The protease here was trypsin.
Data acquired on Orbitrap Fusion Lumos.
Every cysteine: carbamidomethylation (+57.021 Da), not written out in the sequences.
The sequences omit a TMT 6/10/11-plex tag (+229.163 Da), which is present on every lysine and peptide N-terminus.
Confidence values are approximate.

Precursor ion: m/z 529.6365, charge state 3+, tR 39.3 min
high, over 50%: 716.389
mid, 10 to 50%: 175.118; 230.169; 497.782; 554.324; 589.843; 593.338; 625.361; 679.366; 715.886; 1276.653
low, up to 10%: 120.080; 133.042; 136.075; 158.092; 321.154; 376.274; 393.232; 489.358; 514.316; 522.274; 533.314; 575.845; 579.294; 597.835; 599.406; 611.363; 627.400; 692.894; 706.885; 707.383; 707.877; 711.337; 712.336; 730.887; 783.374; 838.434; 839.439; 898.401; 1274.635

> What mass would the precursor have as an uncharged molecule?
1585.888 Da, i.e. (m/z − 1.00728) × 3.

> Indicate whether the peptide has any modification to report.
No, none.

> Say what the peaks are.
497.782 b(4)^2; 625.361 b(7)^2; 589.843 b(6)^2; 593.338 y(5); 175.118 y(1); 230.169 tag ion; 554.324 b(5)^2; 136.075 imm(Y); 597.835 y(8)^2; 321.154 y(2)-NH3; 158.092 y(1)-NH3; 533.314 y(7)^2; 393.232 b(1); 522.274 b(2)

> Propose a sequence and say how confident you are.
YEKDIAAYR (99%)

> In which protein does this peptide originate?
HMG box domain-containing protein (HMGB1, A0ABI7ZXN5), residues 155 to 163.

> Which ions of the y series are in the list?
y1, y5, y7 and y8.

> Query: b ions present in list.
b1, b2, b4, b5, b6 and b7.